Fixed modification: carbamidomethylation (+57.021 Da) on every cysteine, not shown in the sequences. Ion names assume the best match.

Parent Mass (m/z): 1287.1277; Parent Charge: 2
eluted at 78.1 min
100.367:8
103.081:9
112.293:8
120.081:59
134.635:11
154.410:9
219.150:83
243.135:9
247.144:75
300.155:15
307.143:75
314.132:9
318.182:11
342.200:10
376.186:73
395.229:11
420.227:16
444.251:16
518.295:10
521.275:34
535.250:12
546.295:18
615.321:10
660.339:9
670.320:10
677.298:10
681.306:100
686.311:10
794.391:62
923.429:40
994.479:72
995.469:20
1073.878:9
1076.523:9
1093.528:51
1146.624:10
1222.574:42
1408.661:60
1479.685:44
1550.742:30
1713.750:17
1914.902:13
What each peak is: 120.081 [F immonium], 219.150 [a2], 243.135 [EL internal], 247.144 [b2], 300.155 [ELG internal], 307.143 [y2], 342.200 [VEL internal], 376.186 [b3], 420.227 [y3], 518.295 [a5], 521.275 [y4], 546.295 [b5], 681.306 [y5], 794.391 [y6], 923.429 [y7], 994.479 [y8], 1076.523 [b10-H2O], 1093.528 [y9], 1222.574 [y10], 1408.661 [y11], 1479.685 [y12], 1550.742 [y13], 1914.902 [y16]
Candidates, best first:
* FVELGLSNYAAWEVAEICTLCK	0.99
Formula: C116H177N27O35S2
Calculated mass: 2572.2342 Da
Precursor mass error: +2.6 ppm
Bond coverage: 16 of 21
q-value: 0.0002

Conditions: Sample source (organism): Homo sapiens. Sample details: run type: fraction series; material: kidney cortex biopsy, pooled; fraction: gel slice 16. Digestion of the proteins employed trypsin. Data were collected on Q Exactive HF.